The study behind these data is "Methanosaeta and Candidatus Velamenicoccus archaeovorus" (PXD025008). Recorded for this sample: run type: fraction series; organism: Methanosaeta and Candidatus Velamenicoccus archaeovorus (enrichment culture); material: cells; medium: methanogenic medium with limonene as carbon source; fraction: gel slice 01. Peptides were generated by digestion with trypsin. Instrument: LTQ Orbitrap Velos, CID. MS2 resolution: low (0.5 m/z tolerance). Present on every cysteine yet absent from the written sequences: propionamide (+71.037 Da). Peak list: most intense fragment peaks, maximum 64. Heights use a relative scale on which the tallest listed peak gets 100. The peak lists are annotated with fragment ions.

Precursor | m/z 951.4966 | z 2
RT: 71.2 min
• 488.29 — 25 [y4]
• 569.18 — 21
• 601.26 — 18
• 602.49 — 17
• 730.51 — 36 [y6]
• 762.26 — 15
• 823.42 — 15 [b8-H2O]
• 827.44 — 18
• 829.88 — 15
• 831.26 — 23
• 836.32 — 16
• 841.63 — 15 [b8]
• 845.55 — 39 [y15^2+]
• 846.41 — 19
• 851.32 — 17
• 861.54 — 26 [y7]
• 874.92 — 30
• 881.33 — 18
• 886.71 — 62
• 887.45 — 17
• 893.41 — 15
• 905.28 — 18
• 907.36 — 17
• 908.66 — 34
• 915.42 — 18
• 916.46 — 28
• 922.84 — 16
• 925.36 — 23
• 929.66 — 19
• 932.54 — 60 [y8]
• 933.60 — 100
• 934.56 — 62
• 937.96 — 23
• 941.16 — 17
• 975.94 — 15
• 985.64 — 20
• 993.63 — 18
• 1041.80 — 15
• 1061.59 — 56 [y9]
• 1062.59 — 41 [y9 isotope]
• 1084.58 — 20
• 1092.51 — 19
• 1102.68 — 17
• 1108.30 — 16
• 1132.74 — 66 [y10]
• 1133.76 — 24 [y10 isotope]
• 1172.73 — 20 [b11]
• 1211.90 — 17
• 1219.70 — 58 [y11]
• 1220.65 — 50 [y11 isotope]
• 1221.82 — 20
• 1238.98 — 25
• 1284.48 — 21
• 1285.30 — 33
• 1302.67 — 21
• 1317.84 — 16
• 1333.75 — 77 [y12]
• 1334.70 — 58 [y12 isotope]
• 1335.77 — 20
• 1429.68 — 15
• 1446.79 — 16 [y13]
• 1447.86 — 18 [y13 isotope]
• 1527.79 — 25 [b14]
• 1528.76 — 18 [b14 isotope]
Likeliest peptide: VLNELNSAEAMELLIDK
Posterior probability: 0.99
PTMs: none
Elemental formula: C82H140N20O29S
Mass error: -1.5 ppm
Explained intensity: 42%
Bond coverage: 11 of 16
Observed mass: 1900.979 Da